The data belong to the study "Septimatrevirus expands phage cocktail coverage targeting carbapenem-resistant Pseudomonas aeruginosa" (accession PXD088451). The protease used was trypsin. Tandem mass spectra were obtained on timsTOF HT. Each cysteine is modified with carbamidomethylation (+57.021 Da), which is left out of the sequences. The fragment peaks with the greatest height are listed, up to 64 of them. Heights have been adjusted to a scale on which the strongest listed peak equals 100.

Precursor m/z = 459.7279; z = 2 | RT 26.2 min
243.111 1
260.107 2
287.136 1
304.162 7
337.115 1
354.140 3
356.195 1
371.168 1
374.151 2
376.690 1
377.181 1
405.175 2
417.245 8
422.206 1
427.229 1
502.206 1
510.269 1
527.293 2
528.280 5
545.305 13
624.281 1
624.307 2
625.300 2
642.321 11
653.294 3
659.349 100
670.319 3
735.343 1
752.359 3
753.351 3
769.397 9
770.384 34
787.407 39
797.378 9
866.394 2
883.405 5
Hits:
1) MQNQLER - high, 99%
PTMs: none | Chemical formula: C36H63N13O13S | Calculated monoisotopic mass: 917.4389 Da | Intensity explained: 84% | Bonds covered: 5 of 6 | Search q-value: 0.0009 | Source protein: Virion protein (A0A6M4B745) | Protein positions: 117-123 | Measured neutral mass: 917.441 Da | Cleavage: one end was not made by the enzyme | Order taken from the database: E6-R7
Assignments: internal-QN at 243.11; b2 at 260.11; y2-NH3 at 287.14; y2 at 304.16; internal-NQL at 356.20; internal-QNQ at 371.17; b3 at 374.15; y3 at 417.25; b4 at 502.21; y4-H2O at 527.29; y4-NH3 at 528.28; y4 at 545.31; y5-NH3 at 642.32; y5 at 659.35; y6-H2O at 769.40; y6-NH3 at 770.38; y6 at 787.41